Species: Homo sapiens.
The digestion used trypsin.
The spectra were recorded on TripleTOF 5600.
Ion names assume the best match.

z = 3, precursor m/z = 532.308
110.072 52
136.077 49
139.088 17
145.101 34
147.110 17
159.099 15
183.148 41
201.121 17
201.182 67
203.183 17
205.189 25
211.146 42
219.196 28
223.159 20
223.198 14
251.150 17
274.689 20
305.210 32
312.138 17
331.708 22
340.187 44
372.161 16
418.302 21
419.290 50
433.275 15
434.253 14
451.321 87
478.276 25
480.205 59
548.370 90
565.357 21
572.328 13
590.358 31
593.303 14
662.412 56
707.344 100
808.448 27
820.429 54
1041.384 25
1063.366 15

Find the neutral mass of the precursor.
1593.902 Da, which is the difference m/z − 1.00728 multiplied by 3.

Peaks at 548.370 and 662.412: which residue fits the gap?
They sit 114.042 apart, and that matches asparagine (N) (residue mass 114.043).

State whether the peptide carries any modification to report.
Modified: yes (an iTRAQ 8-plex tag on the N-terminus, oxidation on M1 and an iTRAQ 8-plex tag on K9).

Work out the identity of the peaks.
274.689 (y2²⁺), 305.210 (cleaved tag), 331.708 (y3²⁺), 451.321 (y1), 548.370 (y2), 572.328 (y8²⁺), 662.412 (y3), 820.429 (b5)

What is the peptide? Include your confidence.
{"[iTRAQ8plex]-M[Oxidation]VPDGINPK[iTRAQ8plex]": "99%"}

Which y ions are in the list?
y1, y2, y3 and y8.

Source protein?
Fanconi anemia group M protein (FANCM, Q8IYD8), residues 628 to 636.

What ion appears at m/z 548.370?
That peak, m/z 548.370, is y2: the last 2 residues (PK), charge 1+.

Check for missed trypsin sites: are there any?
None were missed.